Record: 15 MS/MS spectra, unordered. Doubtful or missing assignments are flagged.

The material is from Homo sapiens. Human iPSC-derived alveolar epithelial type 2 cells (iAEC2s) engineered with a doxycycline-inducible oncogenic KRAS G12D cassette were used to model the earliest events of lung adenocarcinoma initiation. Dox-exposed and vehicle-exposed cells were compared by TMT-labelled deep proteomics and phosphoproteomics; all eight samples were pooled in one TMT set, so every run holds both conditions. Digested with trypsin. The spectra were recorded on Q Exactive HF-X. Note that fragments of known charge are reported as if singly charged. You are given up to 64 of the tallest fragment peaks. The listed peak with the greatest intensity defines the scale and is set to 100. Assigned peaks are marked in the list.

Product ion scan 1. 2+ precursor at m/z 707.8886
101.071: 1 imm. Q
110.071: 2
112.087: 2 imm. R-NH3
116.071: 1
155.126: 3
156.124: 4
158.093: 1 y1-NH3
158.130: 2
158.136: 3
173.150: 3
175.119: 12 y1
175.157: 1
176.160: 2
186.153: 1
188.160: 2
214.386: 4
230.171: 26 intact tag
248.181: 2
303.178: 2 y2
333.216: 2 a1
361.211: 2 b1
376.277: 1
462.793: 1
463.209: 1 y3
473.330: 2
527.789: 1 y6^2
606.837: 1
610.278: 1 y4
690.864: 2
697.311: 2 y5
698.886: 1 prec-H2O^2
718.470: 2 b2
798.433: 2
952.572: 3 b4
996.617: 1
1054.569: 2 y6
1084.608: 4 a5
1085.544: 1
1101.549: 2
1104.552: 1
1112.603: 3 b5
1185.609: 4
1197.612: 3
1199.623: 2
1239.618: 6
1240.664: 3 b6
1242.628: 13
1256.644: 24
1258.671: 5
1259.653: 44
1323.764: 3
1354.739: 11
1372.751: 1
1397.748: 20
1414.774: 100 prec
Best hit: [TMT6plex]-MK[TMT6plex]SFC[Carbamidomethyl]QR
Probability: 0.90
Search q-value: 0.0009; Taxon: Homo sapiens; Order not shown by the fragments: none

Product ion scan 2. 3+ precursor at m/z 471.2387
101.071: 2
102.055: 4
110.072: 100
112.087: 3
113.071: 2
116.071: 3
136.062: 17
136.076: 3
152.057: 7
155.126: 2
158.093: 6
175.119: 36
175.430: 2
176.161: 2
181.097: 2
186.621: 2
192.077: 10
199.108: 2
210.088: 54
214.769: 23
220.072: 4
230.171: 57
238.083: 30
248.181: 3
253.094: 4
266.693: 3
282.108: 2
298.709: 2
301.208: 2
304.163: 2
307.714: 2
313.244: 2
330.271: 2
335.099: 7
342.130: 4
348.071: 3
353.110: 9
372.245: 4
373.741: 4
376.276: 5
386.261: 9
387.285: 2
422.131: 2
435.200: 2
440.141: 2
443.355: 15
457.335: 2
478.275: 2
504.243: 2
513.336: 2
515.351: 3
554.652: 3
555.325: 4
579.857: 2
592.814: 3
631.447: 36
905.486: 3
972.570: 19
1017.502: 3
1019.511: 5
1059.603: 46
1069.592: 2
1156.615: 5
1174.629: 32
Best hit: no confident match

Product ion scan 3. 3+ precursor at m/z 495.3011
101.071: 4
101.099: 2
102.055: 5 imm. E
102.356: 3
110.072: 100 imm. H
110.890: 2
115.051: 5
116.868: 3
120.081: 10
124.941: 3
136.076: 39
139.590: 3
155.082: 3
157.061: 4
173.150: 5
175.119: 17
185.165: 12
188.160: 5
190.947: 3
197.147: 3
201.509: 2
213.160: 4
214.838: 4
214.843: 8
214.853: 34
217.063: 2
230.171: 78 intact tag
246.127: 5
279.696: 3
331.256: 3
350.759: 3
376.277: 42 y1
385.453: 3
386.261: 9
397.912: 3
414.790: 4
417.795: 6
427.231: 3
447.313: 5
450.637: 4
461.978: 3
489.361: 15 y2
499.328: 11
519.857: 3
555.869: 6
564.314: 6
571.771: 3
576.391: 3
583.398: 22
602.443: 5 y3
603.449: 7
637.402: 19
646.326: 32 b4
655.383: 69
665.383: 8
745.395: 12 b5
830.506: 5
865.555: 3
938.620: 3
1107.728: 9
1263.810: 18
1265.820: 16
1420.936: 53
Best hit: [TMT6plex]-ESAEVHLIK[TMT6plex]
Probability: 0.60

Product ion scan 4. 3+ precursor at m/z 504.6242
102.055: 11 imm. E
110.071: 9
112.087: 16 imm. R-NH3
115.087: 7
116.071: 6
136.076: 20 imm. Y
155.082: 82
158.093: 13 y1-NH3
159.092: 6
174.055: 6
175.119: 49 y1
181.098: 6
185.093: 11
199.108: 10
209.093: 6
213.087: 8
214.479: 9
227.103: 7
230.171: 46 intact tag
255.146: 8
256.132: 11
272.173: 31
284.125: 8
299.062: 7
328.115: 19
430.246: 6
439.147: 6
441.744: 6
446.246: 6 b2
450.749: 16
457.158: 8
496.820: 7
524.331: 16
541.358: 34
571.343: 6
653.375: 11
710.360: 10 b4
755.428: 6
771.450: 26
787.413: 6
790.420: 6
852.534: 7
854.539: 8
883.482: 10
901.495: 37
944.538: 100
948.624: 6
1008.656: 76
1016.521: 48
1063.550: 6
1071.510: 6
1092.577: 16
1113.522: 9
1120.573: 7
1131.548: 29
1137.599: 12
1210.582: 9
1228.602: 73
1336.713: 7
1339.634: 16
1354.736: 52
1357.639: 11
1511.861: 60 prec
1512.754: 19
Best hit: [TMT6plex]-SETYVNGK[TMT6plex]R
Probability: 0.30

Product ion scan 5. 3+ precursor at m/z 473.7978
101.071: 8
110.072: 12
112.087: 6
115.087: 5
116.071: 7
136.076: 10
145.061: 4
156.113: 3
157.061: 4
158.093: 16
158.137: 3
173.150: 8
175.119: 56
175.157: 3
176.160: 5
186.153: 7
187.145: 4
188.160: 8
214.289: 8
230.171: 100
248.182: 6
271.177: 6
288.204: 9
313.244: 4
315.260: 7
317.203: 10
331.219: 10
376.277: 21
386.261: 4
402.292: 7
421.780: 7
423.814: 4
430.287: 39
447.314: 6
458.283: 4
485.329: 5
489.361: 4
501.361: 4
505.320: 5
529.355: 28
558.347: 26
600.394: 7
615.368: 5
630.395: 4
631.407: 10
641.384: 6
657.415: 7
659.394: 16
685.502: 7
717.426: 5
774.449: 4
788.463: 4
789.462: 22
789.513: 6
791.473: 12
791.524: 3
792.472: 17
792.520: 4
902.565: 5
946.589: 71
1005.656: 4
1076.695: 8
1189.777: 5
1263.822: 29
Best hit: no peptide assigned

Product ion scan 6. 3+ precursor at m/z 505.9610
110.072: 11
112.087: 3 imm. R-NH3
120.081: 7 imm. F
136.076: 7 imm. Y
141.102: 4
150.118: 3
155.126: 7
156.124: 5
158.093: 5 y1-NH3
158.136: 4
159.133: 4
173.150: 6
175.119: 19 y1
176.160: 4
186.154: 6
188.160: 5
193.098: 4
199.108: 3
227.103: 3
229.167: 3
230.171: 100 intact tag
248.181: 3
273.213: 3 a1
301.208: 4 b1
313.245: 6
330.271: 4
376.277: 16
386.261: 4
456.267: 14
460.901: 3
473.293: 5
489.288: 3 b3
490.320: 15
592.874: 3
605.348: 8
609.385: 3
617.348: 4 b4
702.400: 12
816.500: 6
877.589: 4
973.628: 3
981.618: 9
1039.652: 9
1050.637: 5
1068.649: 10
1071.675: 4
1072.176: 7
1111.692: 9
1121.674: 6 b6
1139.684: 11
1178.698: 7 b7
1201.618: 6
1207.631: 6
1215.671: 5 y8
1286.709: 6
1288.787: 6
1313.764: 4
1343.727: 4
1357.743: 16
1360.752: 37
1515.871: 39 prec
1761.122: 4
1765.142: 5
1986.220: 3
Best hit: [TMT6plex]-ATSQFK[TMT6plex]GYR
Probability: 0.85
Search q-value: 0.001; Taxon: Homo sapiens; Order not shown by the fragments: T2-S3, F5-K6

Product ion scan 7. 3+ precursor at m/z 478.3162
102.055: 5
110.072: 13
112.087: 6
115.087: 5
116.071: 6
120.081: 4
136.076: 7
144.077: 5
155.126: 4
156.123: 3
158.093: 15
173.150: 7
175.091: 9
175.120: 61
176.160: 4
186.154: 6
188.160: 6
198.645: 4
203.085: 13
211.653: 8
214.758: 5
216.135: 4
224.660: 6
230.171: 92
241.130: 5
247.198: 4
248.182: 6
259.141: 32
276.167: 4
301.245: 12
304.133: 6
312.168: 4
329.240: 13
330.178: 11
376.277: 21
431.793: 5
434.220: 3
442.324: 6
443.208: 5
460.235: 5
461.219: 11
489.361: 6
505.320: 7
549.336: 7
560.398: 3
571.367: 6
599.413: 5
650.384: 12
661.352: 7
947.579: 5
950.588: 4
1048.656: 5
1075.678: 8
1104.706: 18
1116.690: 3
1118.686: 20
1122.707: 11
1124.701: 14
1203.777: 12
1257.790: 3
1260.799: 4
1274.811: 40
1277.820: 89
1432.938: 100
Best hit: unassigned

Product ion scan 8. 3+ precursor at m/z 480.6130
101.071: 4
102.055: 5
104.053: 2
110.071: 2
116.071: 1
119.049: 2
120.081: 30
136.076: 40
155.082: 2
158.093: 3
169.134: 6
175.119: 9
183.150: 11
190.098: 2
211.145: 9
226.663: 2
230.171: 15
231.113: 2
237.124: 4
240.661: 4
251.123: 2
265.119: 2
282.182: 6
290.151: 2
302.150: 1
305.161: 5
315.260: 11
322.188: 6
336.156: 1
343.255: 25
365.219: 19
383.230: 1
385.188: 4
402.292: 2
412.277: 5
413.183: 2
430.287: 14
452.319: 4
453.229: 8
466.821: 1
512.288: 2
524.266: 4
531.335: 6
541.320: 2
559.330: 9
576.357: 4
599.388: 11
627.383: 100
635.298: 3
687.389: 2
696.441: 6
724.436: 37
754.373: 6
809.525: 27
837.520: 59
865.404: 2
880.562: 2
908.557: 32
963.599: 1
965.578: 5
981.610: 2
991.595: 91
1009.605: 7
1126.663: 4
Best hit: unidentified

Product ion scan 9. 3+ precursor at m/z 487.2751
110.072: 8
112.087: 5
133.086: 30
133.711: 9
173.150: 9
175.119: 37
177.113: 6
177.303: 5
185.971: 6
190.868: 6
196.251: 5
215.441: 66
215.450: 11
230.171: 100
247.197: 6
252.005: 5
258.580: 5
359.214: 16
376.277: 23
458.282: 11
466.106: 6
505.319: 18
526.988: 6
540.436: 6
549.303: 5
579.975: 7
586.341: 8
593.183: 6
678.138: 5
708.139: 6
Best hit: no reliable match

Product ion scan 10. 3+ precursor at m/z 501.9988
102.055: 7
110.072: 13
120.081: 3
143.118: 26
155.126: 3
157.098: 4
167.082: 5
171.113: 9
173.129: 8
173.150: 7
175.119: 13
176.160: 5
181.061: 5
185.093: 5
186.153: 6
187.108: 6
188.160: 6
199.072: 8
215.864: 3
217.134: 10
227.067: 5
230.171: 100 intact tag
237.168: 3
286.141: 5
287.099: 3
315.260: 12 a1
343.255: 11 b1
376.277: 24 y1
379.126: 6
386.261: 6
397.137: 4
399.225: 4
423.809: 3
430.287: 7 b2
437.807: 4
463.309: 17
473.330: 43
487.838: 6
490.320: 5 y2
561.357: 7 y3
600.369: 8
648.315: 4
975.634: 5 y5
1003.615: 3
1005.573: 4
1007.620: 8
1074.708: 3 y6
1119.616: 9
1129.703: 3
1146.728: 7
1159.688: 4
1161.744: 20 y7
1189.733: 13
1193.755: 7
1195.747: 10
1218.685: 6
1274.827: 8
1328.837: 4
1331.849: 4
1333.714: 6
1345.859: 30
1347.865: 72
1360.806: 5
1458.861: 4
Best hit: [TMT6plex]-ISVGK[TMT6plex]ANK[TMT6plex]
Probability: 0.90
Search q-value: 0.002; Taxon: Homo sapiens; Order not shown by the fragments: G4-K5

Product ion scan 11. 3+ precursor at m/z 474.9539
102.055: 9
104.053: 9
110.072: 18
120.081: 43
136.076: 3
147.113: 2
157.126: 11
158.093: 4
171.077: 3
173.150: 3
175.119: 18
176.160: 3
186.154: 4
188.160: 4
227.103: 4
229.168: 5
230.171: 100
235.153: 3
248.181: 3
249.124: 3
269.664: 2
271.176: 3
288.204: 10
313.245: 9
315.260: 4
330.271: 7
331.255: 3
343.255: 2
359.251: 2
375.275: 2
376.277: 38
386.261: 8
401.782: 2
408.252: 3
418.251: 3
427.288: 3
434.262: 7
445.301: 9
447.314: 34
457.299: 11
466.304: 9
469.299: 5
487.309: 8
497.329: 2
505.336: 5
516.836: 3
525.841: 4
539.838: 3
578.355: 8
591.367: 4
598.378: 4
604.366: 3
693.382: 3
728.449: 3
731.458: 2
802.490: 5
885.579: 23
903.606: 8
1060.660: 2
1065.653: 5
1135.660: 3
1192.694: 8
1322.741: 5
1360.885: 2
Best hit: no peptide assigned

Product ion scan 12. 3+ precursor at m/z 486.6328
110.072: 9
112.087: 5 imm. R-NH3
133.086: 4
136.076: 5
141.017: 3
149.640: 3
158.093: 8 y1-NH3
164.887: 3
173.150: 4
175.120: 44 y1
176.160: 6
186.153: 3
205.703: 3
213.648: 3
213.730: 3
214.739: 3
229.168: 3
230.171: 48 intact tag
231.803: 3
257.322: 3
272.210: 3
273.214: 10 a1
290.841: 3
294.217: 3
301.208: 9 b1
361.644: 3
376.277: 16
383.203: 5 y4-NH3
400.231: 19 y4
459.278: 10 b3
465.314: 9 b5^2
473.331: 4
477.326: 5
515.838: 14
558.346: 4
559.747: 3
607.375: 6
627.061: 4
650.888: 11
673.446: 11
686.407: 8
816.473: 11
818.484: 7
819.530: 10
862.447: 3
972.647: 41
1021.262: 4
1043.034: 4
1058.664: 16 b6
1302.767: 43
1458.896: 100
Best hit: [TMT6plex]-AASLK[TMT6plex]EPGAR
Probability: 0.75

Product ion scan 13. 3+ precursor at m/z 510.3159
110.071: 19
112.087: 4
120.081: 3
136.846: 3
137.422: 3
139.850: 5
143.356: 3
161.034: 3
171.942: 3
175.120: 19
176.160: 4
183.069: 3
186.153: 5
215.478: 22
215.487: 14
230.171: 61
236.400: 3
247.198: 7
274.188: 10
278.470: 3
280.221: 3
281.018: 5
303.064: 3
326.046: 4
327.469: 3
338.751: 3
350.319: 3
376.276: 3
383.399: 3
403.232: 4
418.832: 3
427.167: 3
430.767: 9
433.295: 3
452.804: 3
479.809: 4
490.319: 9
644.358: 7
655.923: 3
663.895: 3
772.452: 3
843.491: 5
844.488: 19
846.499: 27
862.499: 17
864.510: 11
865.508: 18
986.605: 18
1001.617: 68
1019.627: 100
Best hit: unassigned

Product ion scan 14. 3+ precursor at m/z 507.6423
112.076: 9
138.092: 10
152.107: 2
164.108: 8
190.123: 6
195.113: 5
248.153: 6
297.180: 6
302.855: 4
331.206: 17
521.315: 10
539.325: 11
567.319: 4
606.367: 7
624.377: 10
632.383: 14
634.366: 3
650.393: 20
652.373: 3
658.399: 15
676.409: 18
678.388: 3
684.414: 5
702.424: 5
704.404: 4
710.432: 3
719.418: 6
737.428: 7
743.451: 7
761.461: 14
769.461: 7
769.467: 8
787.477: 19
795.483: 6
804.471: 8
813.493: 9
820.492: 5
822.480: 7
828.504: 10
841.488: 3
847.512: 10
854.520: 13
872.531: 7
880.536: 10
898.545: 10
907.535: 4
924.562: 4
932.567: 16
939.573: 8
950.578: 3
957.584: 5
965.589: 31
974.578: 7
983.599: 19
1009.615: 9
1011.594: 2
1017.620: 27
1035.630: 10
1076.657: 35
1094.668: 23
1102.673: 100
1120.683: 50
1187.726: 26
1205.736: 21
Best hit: none found

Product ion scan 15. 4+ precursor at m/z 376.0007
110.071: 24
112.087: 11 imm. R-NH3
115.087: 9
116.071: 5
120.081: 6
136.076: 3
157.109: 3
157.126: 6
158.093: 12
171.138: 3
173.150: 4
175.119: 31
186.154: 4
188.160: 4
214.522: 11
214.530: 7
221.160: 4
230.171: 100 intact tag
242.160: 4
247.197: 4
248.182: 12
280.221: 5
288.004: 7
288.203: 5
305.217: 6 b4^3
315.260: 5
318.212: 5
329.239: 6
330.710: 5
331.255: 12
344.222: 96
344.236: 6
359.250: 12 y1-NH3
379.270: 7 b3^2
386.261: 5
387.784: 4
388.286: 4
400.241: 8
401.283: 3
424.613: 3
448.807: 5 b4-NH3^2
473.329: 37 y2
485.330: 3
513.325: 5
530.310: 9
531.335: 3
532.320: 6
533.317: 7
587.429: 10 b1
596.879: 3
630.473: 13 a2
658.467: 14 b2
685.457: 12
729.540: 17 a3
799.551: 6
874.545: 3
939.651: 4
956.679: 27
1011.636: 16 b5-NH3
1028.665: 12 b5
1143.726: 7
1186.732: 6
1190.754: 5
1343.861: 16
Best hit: [TMT6plex]-K[TMT6plex]AVRDPK[TMT6plex]
Probability: 0.65